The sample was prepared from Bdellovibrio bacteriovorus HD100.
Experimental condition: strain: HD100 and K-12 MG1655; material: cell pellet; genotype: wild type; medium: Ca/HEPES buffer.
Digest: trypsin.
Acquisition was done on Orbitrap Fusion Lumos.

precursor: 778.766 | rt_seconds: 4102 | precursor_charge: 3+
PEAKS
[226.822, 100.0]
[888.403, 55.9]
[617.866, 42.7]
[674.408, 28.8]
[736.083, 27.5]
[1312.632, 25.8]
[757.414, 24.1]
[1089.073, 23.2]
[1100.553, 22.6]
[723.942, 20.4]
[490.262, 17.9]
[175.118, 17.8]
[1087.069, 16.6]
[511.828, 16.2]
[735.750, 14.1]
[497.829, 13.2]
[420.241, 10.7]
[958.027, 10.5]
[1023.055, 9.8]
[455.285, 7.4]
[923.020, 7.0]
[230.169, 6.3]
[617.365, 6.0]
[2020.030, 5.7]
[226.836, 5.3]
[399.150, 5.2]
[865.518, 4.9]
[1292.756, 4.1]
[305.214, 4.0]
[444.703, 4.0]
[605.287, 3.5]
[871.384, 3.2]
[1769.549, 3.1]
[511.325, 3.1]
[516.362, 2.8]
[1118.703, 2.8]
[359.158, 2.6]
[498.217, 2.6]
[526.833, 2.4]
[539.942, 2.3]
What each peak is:
y1 +R: 175.118
y4 +VTD: 490.262
y5 +D: 605.287
y8 +PGE: 888.403
y8++: 444.703
y10 +LV: 1100.553
y12 +PD: 1312.632
y15++ +GK(tmtpro)L: 958.027
b1 +(tmtpro)-D: 420.241
b3++ +GK(tmtpro): 455.285
b4++ +L: 511.828
b6++ +PD: 617.866
b7++ +L: 674.408
b8++ +V: 723.942
b12++: 923.020
y6-NH3++: 359.158
y8-NH3: 871.384
internal-PGED: 399.150
internal-PGEDV: 498.217
intact tag: 305.214
Candidates, best first:
1. (tmtpro)-DGK(tmtpro)LPDLVPGEDVTDR | 0.99
Chemical formula: C89[13C]14H170N22[15N]4O34
Calculated monoisotopic mass: 2333.2724 Da
Matched intensity: 53%
Protein: Pyruvate dehydrogenase E1 component (ace, Q6MQR6)
Protein positions: 535-550
Precursor neutral mass: 2333.276 Da